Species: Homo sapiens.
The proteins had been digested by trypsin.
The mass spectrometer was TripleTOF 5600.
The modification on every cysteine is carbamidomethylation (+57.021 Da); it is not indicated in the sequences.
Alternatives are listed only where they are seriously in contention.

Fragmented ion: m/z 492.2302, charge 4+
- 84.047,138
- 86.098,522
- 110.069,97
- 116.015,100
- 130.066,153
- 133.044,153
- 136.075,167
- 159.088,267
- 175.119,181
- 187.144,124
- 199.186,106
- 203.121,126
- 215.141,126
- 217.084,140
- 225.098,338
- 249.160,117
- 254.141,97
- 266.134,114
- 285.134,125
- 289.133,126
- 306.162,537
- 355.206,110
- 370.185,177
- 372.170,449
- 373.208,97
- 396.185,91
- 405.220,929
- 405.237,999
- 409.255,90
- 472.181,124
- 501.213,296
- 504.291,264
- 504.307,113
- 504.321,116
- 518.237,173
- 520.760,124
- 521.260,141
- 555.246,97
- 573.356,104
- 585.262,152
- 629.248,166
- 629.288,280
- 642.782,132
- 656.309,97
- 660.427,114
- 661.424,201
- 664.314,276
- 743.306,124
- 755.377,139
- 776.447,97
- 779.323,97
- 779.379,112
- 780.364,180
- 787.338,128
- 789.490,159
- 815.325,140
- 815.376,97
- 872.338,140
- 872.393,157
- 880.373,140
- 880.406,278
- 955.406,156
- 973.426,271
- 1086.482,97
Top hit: SHFEQWGTLTDCVVMR
Probability correct: 0.99
Formula: C85H128N24O26S2
Theoretical neutral mass: 1964.8873 Da
Precursor error: +2.2 ppm
Intensity explained: 49%
Bonds covered: 10 of 15
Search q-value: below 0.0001
Neutral mass: 1964.892 Da
Stretches of unproven order: S1-H2, Q5-T8, T10-D11
Interpreted peaks: 86.098 (immonium L/I), 110.069 (immonium H), 133.044 (immonium C(cam)), 175.119 (y1), 187.144 (internal TL-CO), 203.121 (y3^2), 215.141 (internal TL), 217.084 (internal TD), 225.098 (b2), 285.134 (internal HF), 289.133 (y2-NH3), 306.162 (y2), 372.170 (b3), 373.208 (internal GTLT), 405.220 (y3), 501.213 (b4), 504.291 (y4), 585.262 (b10-H2O^2), 642.782 (b11-H2O^2), 664.314 (y5), 880.406 (y7), 955.406 (b8-H2O), 973.426 (b8), 1086.482 (b9)